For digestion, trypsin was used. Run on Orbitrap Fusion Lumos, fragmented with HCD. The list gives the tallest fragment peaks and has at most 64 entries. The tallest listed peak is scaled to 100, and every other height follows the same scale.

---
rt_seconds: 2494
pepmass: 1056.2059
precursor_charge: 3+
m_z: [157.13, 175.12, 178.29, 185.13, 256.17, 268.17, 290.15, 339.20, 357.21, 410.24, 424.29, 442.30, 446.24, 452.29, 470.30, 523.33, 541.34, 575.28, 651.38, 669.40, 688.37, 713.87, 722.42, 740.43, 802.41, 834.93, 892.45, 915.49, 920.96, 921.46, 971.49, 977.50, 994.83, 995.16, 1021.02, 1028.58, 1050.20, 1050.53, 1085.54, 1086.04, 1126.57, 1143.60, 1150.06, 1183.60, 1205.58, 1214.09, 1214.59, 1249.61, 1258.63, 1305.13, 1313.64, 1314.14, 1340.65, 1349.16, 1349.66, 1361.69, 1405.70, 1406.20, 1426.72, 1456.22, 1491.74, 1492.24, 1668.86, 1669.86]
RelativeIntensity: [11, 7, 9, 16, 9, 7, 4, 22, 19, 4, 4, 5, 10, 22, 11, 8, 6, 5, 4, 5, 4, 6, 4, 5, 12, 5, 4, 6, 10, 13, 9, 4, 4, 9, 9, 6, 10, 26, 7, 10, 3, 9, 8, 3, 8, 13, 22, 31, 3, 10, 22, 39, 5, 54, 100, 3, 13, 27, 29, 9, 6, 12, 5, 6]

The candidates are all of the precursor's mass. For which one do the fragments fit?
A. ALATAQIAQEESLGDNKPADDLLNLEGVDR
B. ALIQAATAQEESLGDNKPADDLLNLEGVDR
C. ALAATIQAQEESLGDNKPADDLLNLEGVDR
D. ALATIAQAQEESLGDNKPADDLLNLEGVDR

Option D: ALATIAQAQEESLGDNKPADDLLNLEGVDR. Series b and y, matched ions: 31 for A, 27 for B, 31 for C and 35 for D.

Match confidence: firm
Fragment annotation: {"1349.66": "y25^2+i", "1349.16": "y25^2", "1314.14": "y24^2+i", "1249.61": "y23^2", "1426.72": "y13", "1406.20": "y26^2+i", "1050.53": "precursor-NH3^3", "452.29": "b5-H2O", "1214.59": "y22^2+i", "339.20": "b4-H2O", "1313.64": "y24^2", "357.21": "b4", "185.13": "b2", "921.46": "y17^2+i", "1214.09": "y22^2", "1405.70": "y26^2", "1492.24": "y28^2+i", "802.41": "y7", "157.13": "a2", "470.30": "b5", "1305.13": "y24-NH3^2", "920.96": "y17^2", "1086.04": "y20^2+i", "446.24": "y4", "1050.20": "precursor-H2O^3", "1456.22": "y27^2", "256.17": "b3", "1143.60": "y10", "1021.02": "y19^2", "995.16": "y28^3+i", "523.33": "b6-H2O", "1205.58": "y22-NH3^2", "1150.06": "y21^2", "1085.54": "y20^2", "175.12": "y1", "1028.58": "y9", "713.87": "y13^2", "1491.74": "y28^2", "915.49": "y8", "541.34": "b6", "1669.86": "y15+i", "1340.65": "y25-NH3^2", "575.28": "y5", "740.43": "b8", "442.30": "a5", "669.40": "b7", "1668.86": "y15", "834.93": "y15^2", "290.15": "y2", "688.37": "y6", "651.38": "b7-H2O", "994.83": "y28^3", "892.45": "y16^2", "722.42": "b8-H2O", "977.50": "y18^2", "1258.63": "y11", "1126.57": "b11"}